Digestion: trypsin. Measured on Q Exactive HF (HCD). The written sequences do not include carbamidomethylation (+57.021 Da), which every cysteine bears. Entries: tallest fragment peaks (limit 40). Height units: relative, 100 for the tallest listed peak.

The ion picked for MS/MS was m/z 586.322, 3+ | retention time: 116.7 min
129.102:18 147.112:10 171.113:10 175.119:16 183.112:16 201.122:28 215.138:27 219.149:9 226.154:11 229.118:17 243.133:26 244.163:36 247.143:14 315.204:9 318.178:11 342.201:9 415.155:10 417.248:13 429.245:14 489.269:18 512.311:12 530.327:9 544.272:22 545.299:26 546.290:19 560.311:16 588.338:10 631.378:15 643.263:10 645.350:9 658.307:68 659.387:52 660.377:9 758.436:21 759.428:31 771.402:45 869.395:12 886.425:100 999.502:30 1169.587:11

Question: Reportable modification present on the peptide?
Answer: None to report.

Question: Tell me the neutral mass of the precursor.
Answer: Taking the proton mass 1.00728 off the m/z and then multiplying by 3 gives 1755.944 Da.

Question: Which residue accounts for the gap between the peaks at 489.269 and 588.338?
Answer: The interval measures 99.069 and matches valine (V), residue mass 99.068.

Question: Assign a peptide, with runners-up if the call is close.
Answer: LEVFVAVLDINDNAPK (99%)

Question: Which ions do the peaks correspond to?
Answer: y8 = 886.425, y6 = 658.307, y7 = 771.402, y2 = 244.163, y9 = 999.502, EV-CO internal = 201.122, a2 = 215.138, b2 = 243.133, y5 = 544.272, b7 = 758.436, b4 = 489.269, y1-H2O = 129.102, EV internal = 229.118, VF internal = 247.143, y4 = 429.245, VFVA internal = 417.248, y8-NH3 = 869.395, FVA internal = 318.178, y2-H2O = 226.154, b5 = 588.338, VA internal = 171.113, NDNA internal = 415.155, y1 = 147.112, y3 = 315.204, b3 = 342.201, VF-CO internal = 219.149

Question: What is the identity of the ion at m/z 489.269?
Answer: m/z: 489.269 | Ion: b4 | Description: the first 4 residues (LEVF), charge 1+

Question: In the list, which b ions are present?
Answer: b2, b3, b4, b5 and b7.

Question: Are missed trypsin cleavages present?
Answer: Count: 0.